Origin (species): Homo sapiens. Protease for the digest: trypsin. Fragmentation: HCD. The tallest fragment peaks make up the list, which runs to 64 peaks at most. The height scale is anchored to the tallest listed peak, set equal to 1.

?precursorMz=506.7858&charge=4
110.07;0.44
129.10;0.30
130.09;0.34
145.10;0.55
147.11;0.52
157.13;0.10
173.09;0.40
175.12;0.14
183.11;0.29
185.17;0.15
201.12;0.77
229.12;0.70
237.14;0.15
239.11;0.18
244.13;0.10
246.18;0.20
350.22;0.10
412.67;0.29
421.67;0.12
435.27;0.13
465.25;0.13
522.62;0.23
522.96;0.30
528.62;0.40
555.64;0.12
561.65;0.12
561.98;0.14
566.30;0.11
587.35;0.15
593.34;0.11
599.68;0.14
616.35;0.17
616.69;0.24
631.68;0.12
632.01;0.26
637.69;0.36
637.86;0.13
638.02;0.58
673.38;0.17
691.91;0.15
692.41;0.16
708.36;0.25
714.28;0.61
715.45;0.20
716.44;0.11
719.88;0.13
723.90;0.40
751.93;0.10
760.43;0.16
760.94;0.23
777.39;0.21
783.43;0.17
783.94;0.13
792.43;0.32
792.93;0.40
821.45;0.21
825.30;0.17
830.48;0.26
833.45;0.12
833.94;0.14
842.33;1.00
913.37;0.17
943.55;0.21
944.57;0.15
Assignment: LDLVHTAALM(ox)LDKNNLVK (firm, 99%)
Formula: C89H154N24O27S | Theoretical neutral mass: 2023.1136 Da | Precursor mass error: +0.2 ppm | Intensity explained: 54% | From protein: U5 small nuclear ribonucleoprotein 200 kDa helicase (SNRNP200, O75643) | Protein positions: 954-971 | Stretches of unproven order: L9-M10, N14-L16
Explained peaks: a2 = 201.12; b2 = 229.12; y17^3 13C = 638.02; y1 = 147.11; imm(H) = 110.07; y14^3 = 528.62; y14^2 13C = 792.93; y13^2 = 723.90; y17^3 = 637.69; y1-NH3 = 130.09; y14^2 = 792.43; y1-H2O = 129.10; y7 = 830.48; y14-CH4SO^2 13C = 760.94; y8 = 943.55; b8 = 821.45; y2 = 246.18; y6 = 715.45; y12^2 = 673.38; y14-H2O^2 = 783.43; y14-CH4SO^2 = 760.43; y13-CH4SO^2 13C = 692.41; y5 = 587.35; y13-CH4SO^2 = 691.91; y15^3 13C = 561.98; int(DLVH) = 465.25; y11^2 = 637.86; y15^3 = 561.65; y10-H2O^2 = 593.34; int(TAA) = 244.13; int(LVH) = 350.22